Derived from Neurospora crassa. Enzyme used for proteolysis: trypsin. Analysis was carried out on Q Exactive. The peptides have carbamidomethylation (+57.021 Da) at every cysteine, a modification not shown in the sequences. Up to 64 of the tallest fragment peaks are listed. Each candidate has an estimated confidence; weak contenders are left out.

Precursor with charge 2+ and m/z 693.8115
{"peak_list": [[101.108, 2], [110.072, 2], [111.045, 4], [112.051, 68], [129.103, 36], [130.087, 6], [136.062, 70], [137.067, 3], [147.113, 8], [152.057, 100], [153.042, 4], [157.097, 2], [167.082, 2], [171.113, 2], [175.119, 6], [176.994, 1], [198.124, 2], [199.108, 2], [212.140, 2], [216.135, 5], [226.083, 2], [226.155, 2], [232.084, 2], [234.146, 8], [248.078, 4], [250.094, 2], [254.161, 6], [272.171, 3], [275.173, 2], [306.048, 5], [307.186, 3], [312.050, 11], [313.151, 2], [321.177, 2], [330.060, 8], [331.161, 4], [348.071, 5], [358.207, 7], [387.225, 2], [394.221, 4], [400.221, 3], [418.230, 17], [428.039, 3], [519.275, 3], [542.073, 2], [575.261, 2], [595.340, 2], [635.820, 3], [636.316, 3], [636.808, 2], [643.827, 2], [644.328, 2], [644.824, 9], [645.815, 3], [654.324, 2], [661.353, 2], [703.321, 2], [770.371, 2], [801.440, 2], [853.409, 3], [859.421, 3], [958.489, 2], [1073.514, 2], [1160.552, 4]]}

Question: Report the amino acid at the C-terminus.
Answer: It is lysine (K).

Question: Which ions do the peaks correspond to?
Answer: 101.108 is a1 | 129.103 is y1-18 | 130.087 is y1-17 | 147.113 is y1 | 198.124 is b2-18 | 199.108 is b2-17 | 216.135 is b2 | 234.146 is y2 | 313.151 is b3-18 | 321.177 is y3 | 331.161 is b3 | 400.221 is y4-18 | 418.230 is y4 | 519.275 is y5 | 644.328 is y7-17 | 644.824 is prec-98^2 | 661.353 is y7 | 770.371 is b8-98 | 859.421 is y9-98 | 958.489 is y10-98 | 1073.514 is y11-98 | 1160.552 is y12-98

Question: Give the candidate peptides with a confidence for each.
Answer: KSDVS(+79.97)EAATPSSK
Posterior probability: 99%

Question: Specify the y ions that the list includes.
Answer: y1, y2, y3, y4, y5 and y7.

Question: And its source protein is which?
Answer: Uncharacterized protein (NCU01145, V5IMU8), residues 97 to 109.